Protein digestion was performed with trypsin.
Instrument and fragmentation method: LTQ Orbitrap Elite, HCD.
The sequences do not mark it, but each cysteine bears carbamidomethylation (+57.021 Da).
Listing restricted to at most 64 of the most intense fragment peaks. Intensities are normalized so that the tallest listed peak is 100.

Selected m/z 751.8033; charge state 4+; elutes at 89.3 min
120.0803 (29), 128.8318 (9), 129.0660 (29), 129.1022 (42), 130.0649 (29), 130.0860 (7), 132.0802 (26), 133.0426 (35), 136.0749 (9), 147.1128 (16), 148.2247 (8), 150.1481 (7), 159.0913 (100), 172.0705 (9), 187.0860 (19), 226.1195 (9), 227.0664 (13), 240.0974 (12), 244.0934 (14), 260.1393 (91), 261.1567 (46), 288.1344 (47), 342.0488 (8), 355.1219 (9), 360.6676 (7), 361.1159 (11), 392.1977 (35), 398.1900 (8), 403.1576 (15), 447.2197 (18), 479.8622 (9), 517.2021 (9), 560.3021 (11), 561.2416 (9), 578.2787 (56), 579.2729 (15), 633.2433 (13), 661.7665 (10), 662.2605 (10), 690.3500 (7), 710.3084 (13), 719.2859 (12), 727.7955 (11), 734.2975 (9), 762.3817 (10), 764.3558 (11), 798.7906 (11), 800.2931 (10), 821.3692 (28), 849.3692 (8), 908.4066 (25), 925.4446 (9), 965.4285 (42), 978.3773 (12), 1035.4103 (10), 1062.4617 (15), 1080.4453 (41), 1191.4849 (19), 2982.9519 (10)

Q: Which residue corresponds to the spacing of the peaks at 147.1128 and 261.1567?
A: Taking the difference yields 114.0439, in agreement with asparagine (N), residue mass 114.0429.

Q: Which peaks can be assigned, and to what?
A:
147.1128  y1 +K
261.1567  y2 +N
392.1977  y3 +M
578.2787  y4 +W
764.3558  y5 +W
821.3692  y6 +G
908.4066  y7 +S
965.4285  y8 +G
1080.4453  y9 +D
288.1344  b2 +TW
403.1576  b3 +D
517.2021  b4 +N
661.7665  b11++
798.7906  b13++ +NC
129.1022  y1-H2O
130.0860  y1-NH3
561.2416  y4-NH3
1062.4617  y9-H2O
1191.4849  y10-NH3
260.1393  a2
172.0705  internal-GN
244.0934  internal-QD
361.1159  internal-CAE
120.0803  Imm-F
133.0426  Imm-C(cam)
159.0913  Imm-W

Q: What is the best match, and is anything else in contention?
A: TWDNDNDKFEGNCAEQDGSGWWMNK (prob. 99%)

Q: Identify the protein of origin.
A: Fibrinogen gamma chain (FGG, P02679), residues 340 to 364.